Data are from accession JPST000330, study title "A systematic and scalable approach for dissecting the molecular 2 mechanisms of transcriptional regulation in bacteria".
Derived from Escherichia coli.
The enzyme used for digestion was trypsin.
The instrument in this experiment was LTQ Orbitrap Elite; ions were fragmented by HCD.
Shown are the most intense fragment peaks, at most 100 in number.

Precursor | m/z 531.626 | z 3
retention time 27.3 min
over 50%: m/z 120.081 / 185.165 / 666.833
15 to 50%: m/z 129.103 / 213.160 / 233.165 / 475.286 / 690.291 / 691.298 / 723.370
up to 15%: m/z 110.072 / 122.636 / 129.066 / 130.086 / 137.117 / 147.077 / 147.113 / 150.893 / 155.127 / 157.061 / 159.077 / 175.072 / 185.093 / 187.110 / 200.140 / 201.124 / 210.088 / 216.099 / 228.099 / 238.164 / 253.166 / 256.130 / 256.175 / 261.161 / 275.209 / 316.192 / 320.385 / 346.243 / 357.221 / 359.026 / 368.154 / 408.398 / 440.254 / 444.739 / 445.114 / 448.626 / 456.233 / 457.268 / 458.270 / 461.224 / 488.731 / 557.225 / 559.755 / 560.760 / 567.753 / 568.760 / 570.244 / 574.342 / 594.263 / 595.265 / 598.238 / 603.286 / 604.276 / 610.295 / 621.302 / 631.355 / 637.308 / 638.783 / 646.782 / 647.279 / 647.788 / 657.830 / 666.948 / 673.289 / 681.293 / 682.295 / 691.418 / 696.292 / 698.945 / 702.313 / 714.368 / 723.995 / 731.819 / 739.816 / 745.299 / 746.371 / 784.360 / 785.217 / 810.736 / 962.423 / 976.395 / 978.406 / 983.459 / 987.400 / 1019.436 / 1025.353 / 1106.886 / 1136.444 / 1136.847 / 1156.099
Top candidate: FLIRSETDGVEAKK
Chance of being right: 99%
Competing matches: none in contention
Chemical formula: C70H117N19O23
Share of listed intensity explained: 35%
Backbone bonds with an ion: 8 of 13
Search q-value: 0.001
Fragment matches:
120.081  Imm-F
129.103  y1-H2O
130.086  y1-NH3
147.113  y1
233.165  a2
261.161  b2
275.209  y2
316.192  y6²⁺
346.243  y3
357.221  internal IRS
457.268  y4-H2O
458.270  y4-NH3
475.286  y4
574.342  y5
610.295  y11²⁺
631.355  y6
657.830  y12-H2O²⁺
666.833  y12²⁺
714.368  y13-H2O²⁺